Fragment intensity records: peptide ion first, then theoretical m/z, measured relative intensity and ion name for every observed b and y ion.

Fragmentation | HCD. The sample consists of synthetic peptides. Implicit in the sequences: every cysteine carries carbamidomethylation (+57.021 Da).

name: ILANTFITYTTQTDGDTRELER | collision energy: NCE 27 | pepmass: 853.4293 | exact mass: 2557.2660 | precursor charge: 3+
175.119: 4 (y1)
227.175: 30 (b2)
298.213: 7 (b3)
402.222: 2 (y6^2)
412.255: 2 (b4)
488.246: 7 (y8^2)
513.303: 2 (b5)
660.372: 1 (b6)
710.837: 4 (y12^2)
761.361: 16 (y13^2)
803.437: 10 (y6)
842.892: 24 (y14^2)
893.416: 69 (y15^2)
949.958: 64 (y16^2)
975.485: 10 (y8)
1023.492: 50 (y17^2)
1074.016: 34 (y18^2)
1131.038: 38 (y19^2)
1166.556: 100 (y20^2)
1223.098: 14 (y21^2)

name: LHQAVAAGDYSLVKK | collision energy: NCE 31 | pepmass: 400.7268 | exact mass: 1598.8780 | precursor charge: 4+
147.113: 19 (y1)
225.627: 4 (b4^2)
251.150: 56 (b2)
275.161: 1 (b5^2)
275.208: 28 (y2)
327.519: 1 (y9^3)
369.231: 24 (y6^2)
374.276: 17 (y3)
379.209: 61 (b3)
426.745: 15 (y7^2)
450.246: 100 (b4)
455.256: 47 (y8^2)
487.360: 13 (y4)
490.774: 39 (y9^2)
526.293: 15 (y10^2)
549.314: 26 (b5)
574.392: 45 (y5)
620.352: 14 (b6)
737.456: 33 (y6)
852.483: 14 (y7)
909.504: 41 (y8)
980.541: 7 (y9)

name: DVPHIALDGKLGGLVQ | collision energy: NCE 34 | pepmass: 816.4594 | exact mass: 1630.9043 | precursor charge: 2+
147.076: 55 (y1)
215.103: 15 (b2)
246.145: 43 (y2)
312.155: 14 (b3)
359.229: 2 (y3)
416.250: 2 (y4)
449.214: 100 (b4)
473.272: 6 (y5)
500.295: 2 (y10^2)
562.298: 39 (b5)
586.356: 9 (y6)
633.336: 24 (b6)
637.349: 4 (b13^2)
660.885: 16 (y13^2)
693.891: 3 (b14^2)
709.412: 37 (y14^2)
714.451: 5 (y7)
743.425: 3 (b15^2)
746.420: 9 (b7)
758.946: 2 (y15^2)
771.472: 27 (y8)
861.446: 9 (b8)
886.499: 19 (y9)
918.468: 3 (b9)
999.583: 20 (y10)
1046.563: 6 (b10)
1070.620: 56 (y11)
1159.647: 3 (b11)
1183.704: 33 (y12)
1216.668: 1 (b12)
1273.690: 2 (b13)
1320.763: 11 (y13)
1386.774: 3 (b14)
1417.816: 3 (y14)
1485.842: 2 (b15)

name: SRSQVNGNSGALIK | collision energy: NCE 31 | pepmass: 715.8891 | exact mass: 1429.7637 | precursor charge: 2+
147.113: 50 (y1)
260.197: 43 (y2)
373.281: 14 (y3)
494.234: 14 (b10^2)
529.752: 43 (b11^2)
558.299: 7 (b5)
586.294: 14 (b12^2)
843.407: 7 (b8)
873.479: 7 (y9)
987.460: 14 (b10)
1058.497: 93 (b11)
1171.581: 100 (b12)
1284.666: 43 (b13)

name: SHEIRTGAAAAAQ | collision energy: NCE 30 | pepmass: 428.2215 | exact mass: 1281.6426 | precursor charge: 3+
147.076: 49 (y1)
218.114: 10 (y2)
225.098: 21 (b2)
354.141: 5 (b3)
391.201: 2 (b7^2)
426.720: 16 (b8^2)
462.238: 62 (b9^2)
497.757: 100 (b10^2)
533.275: 43 (b11^2)
568.794: 4 (b12^2)
852.432: 2 (b8)
923.469: 7 (b9)
994.506: 11 (b10)
1065.544: 6 (b11)